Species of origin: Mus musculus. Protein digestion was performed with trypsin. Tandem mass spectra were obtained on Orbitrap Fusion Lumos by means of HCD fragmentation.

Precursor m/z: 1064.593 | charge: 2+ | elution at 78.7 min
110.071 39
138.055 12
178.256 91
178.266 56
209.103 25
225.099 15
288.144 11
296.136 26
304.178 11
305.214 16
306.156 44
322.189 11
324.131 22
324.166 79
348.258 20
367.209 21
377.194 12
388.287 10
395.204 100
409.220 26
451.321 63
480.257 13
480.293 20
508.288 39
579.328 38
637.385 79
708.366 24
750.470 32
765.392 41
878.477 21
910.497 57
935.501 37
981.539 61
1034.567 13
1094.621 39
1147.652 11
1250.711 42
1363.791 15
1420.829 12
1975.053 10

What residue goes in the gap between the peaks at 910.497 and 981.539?
The interval measures 71.042 and matches alanine (A), residue mass 71.037.

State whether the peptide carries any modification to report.
The answer is yes: carbamidomethylation on C14 and a TMTpro tag on K18.

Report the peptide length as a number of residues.
Number of residues: 18.

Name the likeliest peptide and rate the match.
#1 VSHALAEGLGVIAC[Carbamidomethyl]IGEK[TMTpro]: very strong

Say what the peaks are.
mz,ion
451.321,y_1
637.385,y_3
750.470,y_4
910.497,y_5
981.539,y_6
1094.621,y_7
1250.711,y_9
1363.791,y_10
1420.829,y_11
324.166,b_3
395.204,b_4
508.288,b_5
579.328,b_6
708.366,b_7
765.392,b_8
878.477,b_9
935.501,b_10
1034.567,b_11
1147.652,b_12
306.156,b_3-18
377.194,b_4-18
367.209,a_4
480.293,a_5
209.103,internal-HA
225.099,internal-SH
296.136,internal-SHA
322.189,internal-HAL
409.220,internal-SHAL
110.071,imm(H)
305.214,whole tag

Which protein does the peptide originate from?
Triosephosphate isomerase (Tpi1, P17751), residues 114 to 131.

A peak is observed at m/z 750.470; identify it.
That peak, m/z 750.470, is y_4: the last 4 residues (IGEK), charge 1+.

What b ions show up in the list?
b3, b4, b5, b6, b7, b8, b9, b10, b11 and b12.

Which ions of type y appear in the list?
y1, y3, y4, y5, y6, y7, y9, y10 and y11.